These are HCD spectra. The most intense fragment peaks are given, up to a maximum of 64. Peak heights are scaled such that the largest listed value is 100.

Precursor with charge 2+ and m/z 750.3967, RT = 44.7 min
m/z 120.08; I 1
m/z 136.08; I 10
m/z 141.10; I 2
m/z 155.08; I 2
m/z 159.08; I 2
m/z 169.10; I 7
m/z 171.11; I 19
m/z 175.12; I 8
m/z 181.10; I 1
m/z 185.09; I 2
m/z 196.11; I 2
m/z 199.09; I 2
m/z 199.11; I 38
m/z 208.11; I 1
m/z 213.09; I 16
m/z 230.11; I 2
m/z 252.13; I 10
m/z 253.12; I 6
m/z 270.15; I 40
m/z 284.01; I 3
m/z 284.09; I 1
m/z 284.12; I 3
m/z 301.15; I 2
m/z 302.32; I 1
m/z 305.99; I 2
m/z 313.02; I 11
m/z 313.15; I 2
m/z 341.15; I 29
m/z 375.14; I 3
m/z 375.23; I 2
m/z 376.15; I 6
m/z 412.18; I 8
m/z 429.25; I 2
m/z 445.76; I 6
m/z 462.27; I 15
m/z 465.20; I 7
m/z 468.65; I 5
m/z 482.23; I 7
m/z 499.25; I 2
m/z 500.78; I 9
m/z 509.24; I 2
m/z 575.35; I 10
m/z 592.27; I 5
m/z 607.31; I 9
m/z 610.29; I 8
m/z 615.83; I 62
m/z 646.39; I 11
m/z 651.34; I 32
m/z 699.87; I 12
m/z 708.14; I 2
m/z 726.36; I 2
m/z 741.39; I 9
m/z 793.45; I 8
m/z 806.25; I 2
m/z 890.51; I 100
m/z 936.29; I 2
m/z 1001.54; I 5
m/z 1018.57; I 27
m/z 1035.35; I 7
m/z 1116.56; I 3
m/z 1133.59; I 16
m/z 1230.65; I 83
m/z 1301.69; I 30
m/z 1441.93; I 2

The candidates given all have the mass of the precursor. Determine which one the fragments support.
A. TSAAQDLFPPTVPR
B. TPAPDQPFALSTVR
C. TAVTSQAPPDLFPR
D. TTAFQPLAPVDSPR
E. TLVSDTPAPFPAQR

B fits best. The counts of b and y ions that match are 2 for A, 19 for B, 2 for C, 3 for D and 2 for E.

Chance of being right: 99%
Fragment ions: {"175.12": "y1", "375.23": "y3", "462.27": "y4", "575.35": "y5", "646.39": "y6", "793.45": "y7", "890.51": "y8", "445.76": "y8²⁺", "1018.57": "y9", "1133.59": "y10", "1230.65": "y11", "615.83": "y11²⁺", "1301.69": "y12", "651.34": "y12²⁺", "699.87": "y13²⁺", "199.11": "b2", "270.15": "b3", "482.23": "b5", "610.29": "b6", "1001.54": "y9-NH3", "500.78": "y9-H2O²⁺", "1116.56": "y10-NH3", "607.31": "y11-NH3²⁺", "181.10": "b2-H2O", "252.13": "b3-H2O", "592.27": "b6-H2O", "171.11": "a2", "741.39": "precursor-H2O²⁺", "141.10": "int PA-CO", "169.10": "int PA", "185.09": "int PD-CO", "213.09": "int PD", "284.12": "int APD", "341.15": "int PDQ", "412.18": "int APDQ", "429.25": "int PFAL", "120.08": "imm(F)"}